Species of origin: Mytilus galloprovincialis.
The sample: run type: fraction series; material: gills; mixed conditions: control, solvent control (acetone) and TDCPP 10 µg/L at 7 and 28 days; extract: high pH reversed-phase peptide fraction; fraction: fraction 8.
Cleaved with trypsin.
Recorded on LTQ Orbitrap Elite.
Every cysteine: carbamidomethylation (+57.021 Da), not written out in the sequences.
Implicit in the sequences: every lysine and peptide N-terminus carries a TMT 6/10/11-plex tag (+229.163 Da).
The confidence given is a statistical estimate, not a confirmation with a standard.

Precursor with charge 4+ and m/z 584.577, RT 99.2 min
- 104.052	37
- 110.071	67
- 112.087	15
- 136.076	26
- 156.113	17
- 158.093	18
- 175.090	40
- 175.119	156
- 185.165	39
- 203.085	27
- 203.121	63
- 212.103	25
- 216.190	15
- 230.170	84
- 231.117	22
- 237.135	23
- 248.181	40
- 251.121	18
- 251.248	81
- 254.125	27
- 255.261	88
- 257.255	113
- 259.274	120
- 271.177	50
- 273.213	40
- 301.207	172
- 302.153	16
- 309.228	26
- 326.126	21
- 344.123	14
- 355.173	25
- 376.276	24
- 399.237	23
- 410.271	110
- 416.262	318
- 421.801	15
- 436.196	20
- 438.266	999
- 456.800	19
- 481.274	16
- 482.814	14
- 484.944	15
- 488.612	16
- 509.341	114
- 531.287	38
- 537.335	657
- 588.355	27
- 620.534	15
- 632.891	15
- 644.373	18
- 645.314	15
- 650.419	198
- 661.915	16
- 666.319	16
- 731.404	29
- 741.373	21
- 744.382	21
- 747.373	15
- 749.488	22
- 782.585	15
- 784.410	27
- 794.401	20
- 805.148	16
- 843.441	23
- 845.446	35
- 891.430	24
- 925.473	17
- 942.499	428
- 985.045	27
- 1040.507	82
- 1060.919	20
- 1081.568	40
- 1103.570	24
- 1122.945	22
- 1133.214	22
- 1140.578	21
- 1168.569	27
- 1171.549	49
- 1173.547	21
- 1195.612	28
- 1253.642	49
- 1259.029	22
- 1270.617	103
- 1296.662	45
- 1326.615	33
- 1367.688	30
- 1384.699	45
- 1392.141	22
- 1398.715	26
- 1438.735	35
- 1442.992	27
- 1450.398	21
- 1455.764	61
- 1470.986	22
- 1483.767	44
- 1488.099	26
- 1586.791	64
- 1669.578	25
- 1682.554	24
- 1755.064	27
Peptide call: AHVIVMAATNRPNSIDGALR [confident, 99%]
Elemental formula: C97[13C]4H172N31[15N]O29S | Theoretical neutral mass: 2334.2793 Da | Explained intensity: 67% | Bonds covered: 13 of 19 | Source protein: Transitional endoplasmic reticulum ATPase (MGAL_10B073396, A0A8B6DJV9) | Position in protein: 280-299 | Organism: Mytilus galloprovincialis | Observed mass: 2334.279 Da | Residues whose order the peaks leave open: A7-R11, G17-L19
Peak identities:
M immonium	104.052
H immonium	110.071
R-NH3 immonium	112.087
y1-NH3	158.093
internal MA-CO	175.090
y1	175.119
internal MA	203.085
internal VM-CO	203.121
internal PN	212.103
cleaved tag	230.170
internal VM	231.117
internal HV	237.135
y2-NH3	271.177
a1	273.213
b1	301.207
internal VMA	302.153
y4-NH3	399.237
a2	410.271
y4	416.262
b2	438.266
a3	509.341
y5	531.287
b3	537.335
y6	644.373
b4	650.419
y7	731.404
b5	749.488
y16++	843.441
y8	845.446
y9-NH3	925.473
y9	942.499
y10-NH3	1081.568
y11-NH3	1195.612
y12-NH3	1296.662
y14-NH3	1438.735
y14	1455.764